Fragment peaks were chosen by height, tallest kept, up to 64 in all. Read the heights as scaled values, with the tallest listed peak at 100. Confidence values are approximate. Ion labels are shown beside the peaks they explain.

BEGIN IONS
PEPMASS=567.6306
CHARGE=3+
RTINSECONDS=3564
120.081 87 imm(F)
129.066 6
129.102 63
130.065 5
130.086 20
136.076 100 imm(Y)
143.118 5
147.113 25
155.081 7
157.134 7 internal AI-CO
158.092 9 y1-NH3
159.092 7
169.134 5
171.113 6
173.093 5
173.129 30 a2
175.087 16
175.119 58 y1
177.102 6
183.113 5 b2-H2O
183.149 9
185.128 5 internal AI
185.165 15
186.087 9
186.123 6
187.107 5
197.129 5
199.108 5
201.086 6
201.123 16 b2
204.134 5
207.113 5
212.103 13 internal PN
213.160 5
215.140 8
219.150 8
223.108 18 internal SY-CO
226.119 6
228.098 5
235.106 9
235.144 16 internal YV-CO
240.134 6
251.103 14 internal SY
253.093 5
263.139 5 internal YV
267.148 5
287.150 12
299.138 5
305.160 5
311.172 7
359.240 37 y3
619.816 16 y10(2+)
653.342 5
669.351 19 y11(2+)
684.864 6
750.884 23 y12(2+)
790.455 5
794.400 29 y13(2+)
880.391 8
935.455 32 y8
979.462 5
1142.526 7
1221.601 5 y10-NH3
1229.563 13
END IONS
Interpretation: ISYVFRPNSYDAIR - 99%
PTMs: none; Chemical formula: C78H117N21O22; Calculated mass: 1699.8682 Da; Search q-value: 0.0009; Source protein: Uncharacterized protein (TDE_2708, Q73J68); Position in protein: 2037-2050; Observed mass: 1699.870 Da; Peptide ends: one end was not made by the enzyme

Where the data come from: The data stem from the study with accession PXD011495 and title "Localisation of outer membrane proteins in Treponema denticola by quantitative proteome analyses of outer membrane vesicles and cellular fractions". The sample analysed here came from Treponema denticola ATCC 35405. Recorded for this sample: strain: ATCC 35405. The digesting enzyme was trypsin. Run on Q Exactive.